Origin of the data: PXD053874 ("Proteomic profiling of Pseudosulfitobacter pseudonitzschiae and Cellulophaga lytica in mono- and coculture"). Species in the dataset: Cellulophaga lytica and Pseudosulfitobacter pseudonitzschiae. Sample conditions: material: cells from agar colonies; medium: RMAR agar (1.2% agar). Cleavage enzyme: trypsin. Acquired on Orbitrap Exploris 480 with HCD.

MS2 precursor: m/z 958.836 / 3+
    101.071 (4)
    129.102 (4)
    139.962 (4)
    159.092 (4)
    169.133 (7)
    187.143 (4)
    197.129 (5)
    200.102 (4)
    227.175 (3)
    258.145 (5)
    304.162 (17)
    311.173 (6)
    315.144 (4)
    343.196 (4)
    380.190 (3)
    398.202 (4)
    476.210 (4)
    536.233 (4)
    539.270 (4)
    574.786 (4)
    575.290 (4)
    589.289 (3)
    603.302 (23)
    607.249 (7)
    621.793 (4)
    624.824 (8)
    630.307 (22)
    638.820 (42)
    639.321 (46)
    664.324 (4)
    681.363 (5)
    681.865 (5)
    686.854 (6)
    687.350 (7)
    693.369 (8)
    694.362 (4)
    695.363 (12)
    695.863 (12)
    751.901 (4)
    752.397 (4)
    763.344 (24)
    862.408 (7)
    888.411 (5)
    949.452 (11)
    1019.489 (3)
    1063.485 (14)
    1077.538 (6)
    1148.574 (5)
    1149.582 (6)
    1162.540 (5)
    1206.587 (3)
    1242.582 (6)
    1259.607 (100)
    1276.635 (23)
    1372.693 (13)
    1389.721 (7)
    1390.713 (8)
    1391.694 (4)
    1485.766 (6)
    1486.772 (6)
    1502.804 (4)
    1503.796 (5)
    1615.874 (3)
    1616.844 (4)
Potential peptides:
#1 SGLYDKVWQAGAILLPVNSVGVMGDER	very high
Modified residues: none
Calculated mass: 2873.4746 Da
Explained intensity: 89%
Bond coverage: 18 of 26
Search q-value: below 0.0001
Protein match: GMP synthase [glutamine-hydrolyzing] (guaA, F0RH22)
Residues: 424-450
Species: Cellulophaga lytica
Explained peaks:
    101.071 (4) "imm(Q)"
    129.102 (4) "n/a"
    139.962 (4) "n/a"
    159.092 (4) "imm(W)"
    169.133 (7) "int. PV-CO"
    187.143 (4) "n/a"
    197.129 (5) "int. PV"
    200.102 (4) "int. QA"
    227.175 (3) "int. IL"
    258.145 (5) "b3+"
    304.162 (17) "y2+"
    311.173 (6) "int. PVN"
    315.144 (4) "int. WQ"
    343.196 (4) "int. DKV"
    380.190 (3) "n/a"
    398.202 (4) "int. PVNS"
    476.210 (4) "y4+"
    536.233 (4) "b5+"
    539.270 (4) "b9++"
    574.786 (4) "b10++"
    575.290 (4) "b10++ 13C"
    589.289 (3) "n/a"
    603.302 (23) "b11++"
    607.249 (7) "y5+"
    621.793 (4) "y12-NH3++"
    624.824 (8) "n/a"
    630.307 (22) "y12++"
    638.820 (42) "b12++"
    639.321 (46) "b12++ 13C"
    664.324 (4) "b6+"
    681.363 (5) "n/a"
    681.865 (5) "n/a"
    686.854 (6) "y13++"
    687.350 (7) "y13++ 13C"
    693.369 (8) "n/a"
    694.362 (4) "n/a"
    695.363 (12) "b13++"
    695.863 (12) "b13++ 13C"
    751.901 (4) "b14++"
    752.397 (4) "b14++ 13C"
    763.344 (24) "y7+"
    862.408 (7) "y8+"
    888.411 (5) "n/a"
    949.452 (11) "y9+"
    1019.489 (3) "n/a"
    1063.485 (14) "y10+"
    1077.538 (6) "b9+"
    1148.574 (5) "b10+"
    1149.582 (6) "b10+ 13C"
    1162.540 (5) "y11+"
    1206.587 (3) "n/a"
    1242.582 (6) "y12-NH3+"
    1259.607 (100) "y12+"
    1276.635 (23) "b12+"
    1372.693 (13) "y13+"
    1389.721 (7) "b13+"
    1390.713 (8) "b13+ 13C"
    1391.694 (4) "n/a"
    1485.766 (6) "y14+"
    1486.772 (6) "y14+ 13C"
    1502.804 (4) "b14+"
    1503.796 (5) "b14+ 13C"
    1615.874 (3) "b15+"
    1616.844 (4) "n/a"